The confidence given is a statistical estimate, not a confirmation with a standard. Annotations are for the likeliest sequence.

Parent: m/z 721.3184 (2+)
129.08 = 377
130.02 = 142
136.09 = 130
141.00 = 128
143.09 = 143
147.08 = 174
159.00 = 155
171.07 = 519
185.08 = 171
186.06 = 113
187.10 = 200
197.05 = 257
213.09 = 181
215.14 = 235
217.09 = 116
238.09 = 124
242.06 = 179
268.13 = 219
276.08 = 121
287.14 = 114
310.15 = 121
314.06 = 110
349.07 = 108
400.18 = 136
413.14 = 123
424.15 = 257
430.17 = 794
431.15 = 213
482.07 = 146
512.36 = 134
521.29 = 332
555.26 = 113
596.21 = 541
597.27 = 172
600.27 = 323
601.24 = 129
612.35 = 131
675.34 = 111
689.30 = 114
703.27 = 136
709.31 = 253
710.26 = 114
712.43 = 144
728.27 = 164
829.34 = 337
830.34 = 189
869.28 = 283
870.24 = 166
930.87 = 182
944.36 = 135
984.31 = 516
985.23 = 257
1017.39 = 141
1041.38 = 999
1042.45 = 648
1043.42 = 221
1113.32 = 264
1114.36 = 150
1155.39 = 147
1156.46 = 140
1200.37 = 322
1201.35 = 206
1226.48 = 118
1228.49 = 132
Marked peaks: 147.08 -> y1 | 310.15 -> y2 | 424.15 -> y3 | 596.21 -> y5 | 709.31 -> y6 | 869.28 -> y7 | 984.31 -> y8 | 1113.32 -> y9 | 1200.37 -> y10 | 171.07 -> b2 | 242.06 -> b3 | 129.08 -> y1-H2O | 555.26 -> b6-H2O | 143.09 -> a2 | 430.17 -> a5 | 712.43 -> p-H2O²⁺ | 136.09 -> Imm-Y | 597.27 -> y5 iso1 | 710.26 -> y6 iso1 | 870.24 -> y7 iso1 | 985.23 -> y8 iso1 | 1201.35 -> y10 iso1
Rank 1: LGASEDC[+57.0215]LGDNYK - firm, 99%
Mods: carbamidomethylation on C7
Precursor error: +2.2 ppm
Intensity explained: 42%
Protein: WSC domain-containing protein (A0A913XL14)
Position in protein: 117-129
Taxon: Exaiptasia diaphana
Order not shown by the fragments: L1-G2, G9-D10

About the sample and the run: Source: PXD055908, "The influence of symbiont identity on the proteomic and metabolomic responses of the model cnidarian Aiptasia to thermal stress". The sample under study is from Exaiptasia diaphana. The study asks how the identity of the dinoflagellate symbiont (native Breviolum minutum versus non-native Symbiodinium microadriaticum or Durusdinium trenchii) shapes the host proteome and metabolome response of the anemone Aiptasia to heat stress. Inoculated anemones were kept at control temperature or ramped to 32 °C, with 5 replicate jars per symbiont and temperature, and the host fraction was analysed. Recorded for this sample: material: host tissue fraction (symbionts removed). For digestion, trypsin was used. Mass spectrometer Orbitrap Fusion Lumos, fragmentation HCD. Fragment tolerance: 0.5 m/z.